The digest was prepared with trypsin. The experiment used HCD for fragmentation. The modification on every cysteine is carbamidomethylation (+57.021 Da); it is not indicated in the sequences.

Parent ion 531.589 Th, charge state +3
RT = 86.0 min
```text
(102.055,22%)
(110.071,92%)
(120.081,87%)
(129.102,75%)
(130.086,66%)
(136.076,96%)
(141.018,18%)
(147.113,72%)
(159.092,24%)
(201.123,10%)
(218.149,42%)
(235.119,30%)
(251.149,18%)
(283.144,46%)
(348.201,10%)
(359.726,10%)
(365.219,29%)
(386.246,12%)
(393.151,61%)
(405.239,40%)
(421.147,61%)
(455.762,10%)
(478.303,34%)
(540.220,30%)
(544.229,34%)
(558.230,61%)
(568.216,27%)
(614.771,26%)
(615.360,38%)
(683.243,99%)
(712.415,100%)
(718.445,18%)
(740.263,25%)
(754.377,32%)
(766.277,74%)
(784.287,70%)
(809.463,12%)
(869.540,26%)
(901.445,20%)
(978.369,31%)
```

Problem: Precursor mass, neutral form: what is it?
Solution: With 1.00728 as the proton mass, (m/z − 1.00728) × 3 = 1591.745 Da.

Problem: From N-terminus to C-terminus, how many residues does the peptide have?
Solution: Length: 14 residues.

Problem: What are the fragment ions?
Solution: 110.071: immonium H, 120.081: immonium F, 129.102: y1-H2O, 130.086: y1-NH3, 147.113: y1, 201.123: y2-NH3, 218.149: y2, 235.119: int(PH), 251.149: int(HL), 348.201: y6-NH3++, 365.219: y3, 393.151: a4, 405.239: y7++, 421.147: b4, 455.762: y8++, 478.303: y4, 540.220: a5, 558.230: b10++, 568.216: b5, 614.771: b11++, 615.360: y5, 683.243: b6, 712.415: y6, 766.277: b7-H2O, 784.287: b7, 809.463: y7

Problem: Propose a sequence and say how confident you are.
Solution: [-17.0265]-QDGHFDTPPHLFAK
Probability correct: 99%

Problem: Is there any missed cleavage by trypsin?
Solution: None were missed.

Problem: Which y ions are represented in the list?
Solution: y1, y2, y3, y4, y5, y6, y7 and y8.

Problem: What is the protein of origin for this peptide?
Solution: MBT domain-containing protein 1 (MBTD1, Q05BQ5), residues 360 to 373.

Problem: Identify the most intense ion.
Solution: m/z 712.415 corresponds to y6, i.e. the last 6 residues (PHLFAK), charge 1+.